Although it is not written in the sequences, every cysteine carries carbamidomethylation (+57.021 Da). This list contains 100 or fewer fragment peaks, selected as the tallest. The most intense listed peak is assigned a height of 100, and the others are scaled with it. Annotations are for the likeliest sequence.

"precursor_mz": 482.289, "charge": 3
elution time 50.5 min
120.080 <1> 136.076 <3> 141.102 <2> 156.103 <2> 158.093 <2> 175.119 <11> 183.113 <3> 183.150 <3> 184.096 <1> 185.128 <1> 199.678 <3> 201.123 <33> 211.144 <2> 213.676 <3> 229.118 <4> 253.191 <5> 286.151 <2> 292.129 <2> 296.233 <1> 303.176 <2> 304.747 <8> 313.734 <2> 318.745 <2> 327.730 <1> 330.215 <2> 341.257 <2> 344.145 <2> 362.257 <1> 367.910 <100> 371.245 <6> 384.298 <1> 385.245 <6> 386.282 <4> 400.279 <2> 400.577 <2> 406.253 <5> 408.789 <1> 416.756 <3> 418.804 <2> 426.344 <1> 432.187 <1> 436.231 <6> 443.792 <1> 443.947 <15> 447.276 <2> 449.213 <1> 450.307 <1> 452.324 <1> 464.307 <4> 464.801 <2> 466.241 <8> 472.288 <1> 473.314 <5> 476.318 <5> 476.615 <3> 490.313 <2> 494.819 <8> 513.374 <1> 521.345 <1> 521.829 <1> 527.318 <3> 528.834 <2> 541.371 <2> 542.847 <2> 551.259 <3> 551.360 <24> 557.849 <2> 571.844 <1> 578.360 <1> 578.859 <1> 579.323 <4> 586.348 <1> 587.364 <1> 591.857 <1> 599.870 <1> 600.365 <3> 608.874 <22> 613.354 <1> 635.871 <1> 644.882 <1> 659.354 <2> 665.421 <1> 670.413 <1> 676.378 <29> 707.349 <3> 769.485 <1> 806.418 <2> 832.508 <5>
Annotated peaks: {"y1": 175.119, "y2": 303.176, "y3": 466.241, "y4": 579.323, "y5": 676.378, "y6": 832.508, "y6(2+)": 416.756, "y7(2+)": 494.819, "y8(2+)": 551.360, "y8(3+)": 367.910, "y9(2+)": 608.874, "y9(3+)": 406.253, "y10(2+)": 665.421, "y10(3+)": 443.947, "b2": 229.118, "b3": 344.145, "b5": 613.354, "b6": 769.485, "b6(2+)": 385.245, "b8(2+)": 490.313, "b9(2+)": 571.844, "b10(2+)": 635.871, "y1-NH3": 158.093, "y2-NH3": 286.151, "y3-NH3": 449.213, "y5-NH3": 659.354, "y8-NH3(2+)": 542.847, "y9-H2O(2+)": 599.870, "y9-NH3(2+)": 600.365, "a2": 201.123, "parent-NH3(3+)": 476.615, "int PI-CO": 183.150, "int PI": 211.144, "int YQ": 292.129, "int LK(me2)K(me2)": 426.344, "int DLK(me2)K(me2)": 541.371, "imm(Y)": 136.076}
Proposed peptide: DLDLK(me2)K(me2)PIYQR
Conf.: 0.90
Mods: dimethylation on K5 and dimethylation on K6 | Chemical formula: C67H113N17O18 | Cleavages seen: 10 of 10 | Protein: S-adenosylmethionine synthase isoform type-2 (Mat2a, Q3THS6) | Position in protein: 363-373 | Observed mass: 1443.845 Da

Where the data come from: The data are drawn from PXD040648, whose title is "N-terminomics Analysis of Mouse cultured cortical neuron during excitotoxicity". Sample from Mus musculus. Experimental condition: strain: C57BL/6; material: primary cortical neurons (embryonic, 7 days in vitro); medium: neurobasal medium with B27; extract: N-terminal peptide enrichment (TAILS); fraction: fraction 2. Proteolytic enzyme: trypsin. Mass spectrometer: LTQ Orbitrap. Fragmentation method: HCD.